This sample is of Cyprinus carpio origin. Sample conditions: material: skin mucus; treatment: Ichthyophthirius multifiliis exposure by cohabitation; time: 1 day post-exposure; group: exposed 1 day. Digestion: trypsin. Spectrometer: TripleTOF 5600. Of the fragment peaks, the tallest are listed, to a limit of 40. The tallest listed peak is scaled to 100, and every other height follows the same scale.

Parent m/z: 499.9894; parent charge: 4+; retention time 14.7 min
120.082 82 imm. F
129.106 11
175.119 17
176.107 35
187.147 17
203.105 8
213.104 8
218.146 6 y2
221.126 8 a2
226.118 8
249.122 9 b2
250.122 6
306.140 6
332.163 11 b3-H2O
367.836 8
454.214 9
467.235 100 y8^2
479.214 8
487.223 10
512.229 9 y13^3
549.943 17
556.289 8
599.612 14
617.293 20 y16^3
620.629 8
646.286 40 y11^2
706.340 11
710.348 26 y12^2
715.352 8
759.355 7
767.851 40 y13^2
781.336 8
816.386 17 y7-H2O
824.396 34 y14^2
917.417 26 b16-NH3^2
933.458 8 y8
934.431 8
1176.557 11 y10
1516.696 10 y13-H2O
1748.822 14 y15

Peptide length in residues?
Peptide length = 17 residues.

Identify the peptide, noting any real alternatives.
FTTLDKDQDVREGNC[Carbamidomethyl]AK (confidence 99%)